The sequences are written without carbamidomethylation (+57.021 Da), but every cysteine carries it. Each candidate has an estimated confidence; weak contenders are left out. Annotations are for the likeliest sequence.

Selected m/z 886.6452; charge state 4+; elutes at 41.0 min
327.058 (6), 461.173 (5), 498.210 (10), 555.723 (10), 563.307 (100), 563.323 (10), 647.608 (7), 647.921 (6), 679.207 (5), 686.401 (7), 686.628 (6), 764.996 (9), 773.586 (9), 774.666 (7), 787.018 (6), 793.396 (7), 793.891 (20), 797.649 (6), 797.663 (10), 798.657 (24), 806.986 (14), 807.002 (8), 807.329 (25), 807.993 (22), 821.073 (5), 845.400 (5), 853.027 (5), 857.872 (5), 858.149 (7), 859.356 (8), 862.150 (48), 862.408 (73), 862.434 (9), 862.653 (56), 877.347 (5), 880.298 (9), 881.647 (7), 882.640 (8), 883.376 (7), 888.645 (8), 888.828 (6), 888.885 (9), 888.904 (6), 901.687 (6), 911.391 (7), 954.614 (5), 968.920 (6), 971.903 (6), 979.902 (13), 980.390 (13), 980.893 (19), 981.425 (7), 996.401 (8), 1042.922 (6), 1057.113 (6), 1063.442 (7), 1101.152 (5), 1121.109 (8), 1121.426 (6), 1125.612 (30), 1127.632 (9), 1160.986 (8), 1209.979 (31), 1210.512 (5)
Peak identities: 498.210 b8(2+); 555.723 b9(2+); 563.307 y10(2+); 686.401 y6; 793.396 y14(2+); 807.002 b20(3+); 857.872 b14(2+); 862.150 parent-H3PO4(4+); 862.408 parent-H3PO4(4+) iso1; 862.653 parent-H3PO4(4+) iso2; 877.347 b22(3+); 979.902 b16(2+); 996.401 b25(3+); 1125.612 y10; 1160.986 b20-H3PO4(2+); 1209.979 b20(2+)
Leading candidate: GHREEEQEDLTKDM(+15.99)DEPS(+79.97)PVPNVEEVTLPK
Match confidence: fairly confident
Modifications: oxidation on M14 and phosphorylation on S18
Chemical formula: C145H232N39O60PS
Precursor error: -6.9 ppm
Bond coverage: 8 of 29
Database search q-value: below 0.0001
Source protein: SWI/SNF complex subunit SMARCC2 (SMARCC2, Q8TAQ2)
Location: 330-359
Species: Homo sapiens
Residues the ladder does not order: G1-E8, L10-M14, D15-E16, P17-V20, P21-N22, V23-E24, V26-K30

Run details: Material from Homo sapiens was analysed. Peptides were produced with trypsin as the protease. Instrument = autoflex.